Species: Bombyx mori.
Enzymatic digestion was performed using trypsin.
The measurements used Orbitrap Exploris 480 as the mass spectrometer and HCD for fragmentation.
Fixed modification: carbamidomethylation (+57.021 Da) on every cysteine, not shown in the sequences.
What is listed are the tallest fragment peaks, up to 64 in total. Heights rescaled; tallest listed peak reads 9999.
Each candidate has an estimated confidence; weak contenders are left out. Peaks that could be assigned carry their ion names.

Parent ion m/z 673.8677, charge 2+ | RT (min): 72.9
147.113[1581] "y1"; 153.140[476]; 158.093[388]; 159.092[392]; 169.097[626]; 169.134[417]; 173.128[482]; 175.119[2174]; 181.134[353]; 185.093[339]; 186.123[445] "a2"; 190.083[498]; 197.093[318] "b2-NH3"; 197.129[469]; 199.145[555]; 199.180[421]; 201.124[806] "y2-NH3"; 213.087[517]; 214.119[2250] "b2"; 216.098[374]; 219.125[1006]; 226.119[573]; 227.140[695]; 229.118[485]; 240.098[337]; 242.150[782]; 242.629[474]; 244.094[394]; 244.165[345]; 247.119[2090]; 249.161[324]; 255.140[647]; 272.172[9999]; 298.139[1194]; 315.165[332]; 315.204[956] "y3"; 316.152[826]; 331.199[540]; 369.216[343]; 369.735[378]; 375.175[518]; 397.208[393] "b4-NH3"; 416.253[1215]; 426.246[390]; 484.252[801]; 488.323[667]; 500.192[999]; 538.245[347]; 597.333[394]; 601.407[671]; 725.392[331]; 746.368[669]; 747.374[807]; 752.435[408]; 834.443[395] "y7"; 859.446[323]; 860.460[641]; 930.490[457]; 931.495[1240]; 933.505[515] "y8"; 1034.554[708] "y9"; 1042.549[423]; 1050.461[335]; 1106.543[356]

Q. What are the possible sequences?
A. VNVTVDYIQPAK - firm, 98%
Likely co-fragmented peptide: DSLVAISQDPATK, 2+, precursor 672.86. Ions: b3 (316.152), y4 (416.253), y7 (746.368), y9 (930.490)